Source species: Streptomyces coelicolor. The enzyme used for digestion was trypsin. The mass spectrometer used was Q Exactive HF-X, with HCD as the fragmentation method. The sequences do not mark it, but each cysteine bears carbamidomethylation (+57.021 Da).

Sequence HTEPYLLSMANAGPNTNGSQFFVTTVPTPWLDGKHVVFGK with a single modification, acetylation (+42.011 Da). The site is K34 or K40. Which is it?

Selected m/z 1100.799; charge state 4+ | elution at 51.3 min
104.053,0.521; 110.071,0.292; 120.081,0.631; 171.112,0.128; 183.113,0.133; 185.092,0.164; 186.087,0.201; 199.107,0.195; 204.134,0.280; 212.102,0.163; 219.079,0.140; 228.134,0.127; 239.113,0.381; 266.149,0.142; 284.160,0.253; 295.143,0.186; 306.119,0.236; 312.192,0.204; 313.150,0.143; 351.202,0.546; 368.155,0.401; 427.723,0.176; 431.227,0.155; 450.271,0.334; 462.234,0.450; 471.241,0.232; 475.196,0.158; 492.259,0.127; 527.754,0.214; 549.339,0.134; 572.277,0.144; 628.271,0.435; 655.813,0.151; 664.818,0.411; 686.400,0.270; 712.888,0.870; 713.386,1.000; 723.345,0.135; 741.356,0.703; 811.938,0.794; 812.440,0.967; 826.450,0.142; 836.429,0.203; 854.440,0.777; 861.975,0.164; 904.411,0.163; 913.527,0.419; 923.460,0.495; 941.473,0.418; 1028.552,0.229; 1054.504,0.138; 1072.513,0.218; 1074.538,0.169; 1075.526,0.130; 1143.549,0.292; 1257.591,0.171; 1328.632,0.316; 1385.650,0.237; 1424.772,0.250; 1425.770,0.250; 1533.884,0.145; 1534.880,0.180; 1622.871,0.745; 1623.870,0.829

The peptide is HTEPYLLSMANAGPNTNGSQFFVTTVPTPWLDGK[Acetyl]HVVFGK; the site is K34. The ions y_2 at 204.134, y_3 at 351.202 and y_4 at 450.271 fit K34 and not K40.

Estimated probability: 99%
Fragment matches:
imm M 104.053
imm H 110.071
imm F 120.081
int. PT-CO 171.112
int. AN 186.087
int. PT 199.107
y_2 204.134
int. PN 212.102
int. SM 219.079
int. GK[Acetyl] 228.134
b_2 239.113
int. FF 295.143
int. PNT 313.150
y_3 351.202
b_3 368.155
b_7 2+ 427.723
y_4 450.271
b_8-H2O 2+ 462.234
b_8 2+ 471.241
b_9-H2O 2+ 527.754
y_5 549.339
b_10 2+ 572.277
b_5 628.271
b_12-H2O 2+ 655.813
b_12 2+ 664.818
y_6 686.400
y_12 2+ 712.888
y_12 2+ iso1 713.386
b_6-H2O 723.345
b_6 741.356
y_14 2+ 811.938
y_14 2+ iso1 812.440
a_7 826.450
b_7-H2O 836.429
b_7 854.440
y_8 913.527
b_8-H2O 923.460
b_8 941.473
y_9 1028.552
b_9-H2O 1054.504
b_9 1072.513
b_10 1143.549
b_11 1257.591
b_12 1328.632
b_13 1385.650
y_12 1424.772
y_12 iso1 1425.770
y_14 1622.871
y_14 iso1 1623.870